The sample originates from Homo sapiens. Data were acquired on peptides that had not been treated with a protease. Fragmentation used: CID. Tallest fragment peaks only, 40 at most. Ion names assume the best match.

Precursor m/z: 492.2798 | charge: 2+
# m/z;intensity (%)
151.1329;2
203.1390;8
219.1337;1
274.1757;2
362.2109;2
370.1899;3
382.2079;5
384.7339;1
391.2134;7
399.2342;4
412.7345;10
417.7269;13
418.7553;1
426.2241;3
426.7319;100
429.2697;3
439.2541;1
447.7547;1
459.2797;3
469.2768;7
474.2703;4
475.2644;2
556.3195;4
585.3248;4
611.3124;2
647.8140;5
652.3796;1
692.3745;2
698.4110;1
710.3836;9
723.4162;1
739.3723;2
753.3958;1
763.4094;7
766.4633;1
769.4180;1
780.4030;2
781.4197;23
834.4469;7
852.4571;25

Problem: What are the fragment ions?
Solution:
y2	203.1390
y3	274.1757
y6	585.3248
y7	698.4110
b3	399.2342
b5	611.3124
b6	710.3836
b7	781.4197
b7^2	391.2134
b8	852.4571
b8^2	426.7319
y8-H2O^2	418.7553
b3-NH3	382.2079
b6-H2O	692.3745
b7-H2O	763.4094
b8-H2O	834.4469
b8-H2O^2	417.7269

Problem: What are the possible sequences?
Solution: ERIPDVAAL
Conf.: confident
Runners-up: none

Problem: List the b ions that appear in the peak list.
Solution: b3, b5, b6, b7 and b8.

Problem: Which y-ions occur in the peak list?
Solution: y2, y3, y6 and y7.